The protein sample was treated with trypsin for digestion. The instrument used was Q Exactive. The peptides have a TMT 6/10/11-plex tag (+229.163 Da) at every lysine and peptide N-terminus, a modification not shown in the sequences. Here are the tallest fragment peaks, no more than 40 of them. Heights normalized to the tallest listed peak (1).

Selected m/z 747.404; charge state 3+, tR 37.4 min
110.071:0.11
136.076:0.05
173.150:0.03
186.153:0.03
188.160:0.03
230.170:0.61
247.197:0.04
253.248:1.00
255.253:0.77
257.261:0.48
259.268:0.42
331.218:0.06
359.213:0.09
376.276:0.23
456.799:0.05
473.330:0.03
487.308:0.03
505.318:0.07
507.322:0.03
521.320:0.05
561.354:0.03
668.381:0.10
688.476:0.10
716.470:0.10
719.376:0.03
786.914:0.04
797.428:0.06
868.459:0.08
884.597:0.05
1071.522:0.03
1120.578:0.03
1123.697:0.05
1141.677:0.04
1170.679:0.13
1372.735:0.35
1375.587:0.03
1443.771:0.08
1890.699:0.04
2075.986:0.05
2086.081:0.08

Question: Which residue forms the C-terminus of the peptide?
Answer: K (lysine).

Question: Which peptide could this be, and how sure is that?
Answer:
  EKPVEESDAEYEK (confident, 99%)

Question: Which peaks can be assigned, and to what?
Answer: y1 +K = 376.276; y2 +E = 505.318; y3 +Y = 668.381; y4 +E = 797.428; y5 +A = 868.459; b1 +E = 359.213; b2 +K = 716.470; b4(2+) +PV = 456.799; b5(2+) +E = 521.320; b6 +E = 1170.679; b8 +SD = 1372.735; b9 +A = 1443.771; b10(2+) +E = 786.914; y2-H2O = 487.308; a1 = 331.218; a2 = 688.476; Imm-Y = 136.076; intact tag = 230.170

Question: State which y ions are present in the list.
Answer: y1, y2, y3, y4 and y5.

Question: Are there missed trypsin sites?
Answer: No missed sites.

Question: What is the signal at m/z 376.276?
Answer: mz=376.276; ion=y1; description=the last residue (K), charge 1+